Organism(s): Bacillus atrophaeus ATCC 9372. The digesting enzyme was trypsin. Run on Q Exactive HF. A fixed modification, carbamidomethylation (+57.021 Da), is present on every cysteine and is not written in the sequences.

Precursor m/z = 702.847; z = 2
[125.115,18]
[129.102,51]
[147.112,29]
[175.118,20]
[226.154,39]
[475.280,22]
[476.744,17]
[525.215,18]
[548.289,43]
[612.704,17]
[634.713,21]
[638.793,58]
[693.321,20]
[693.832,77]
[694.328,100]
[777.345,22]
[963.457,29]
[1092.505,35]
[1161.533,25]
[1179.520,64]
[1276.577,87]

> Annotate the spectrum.
y1 at 175.118; b2 at 226.154; y4 at 548.289; y11^2 at 638.793; p-H2O^2 at 693.832; p-NH3^2 at 694.328; y6 at 777.345; y8 at 963.457; y9 at 1092.505; y10-H2O at 1161.533; y10 at 1179.520; y11 at 1276.577

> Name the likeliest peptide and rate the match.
{"KPSESVNDMLER": "99%"}

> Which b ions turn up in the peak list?
b2.

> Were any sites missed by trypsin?
No site was missed.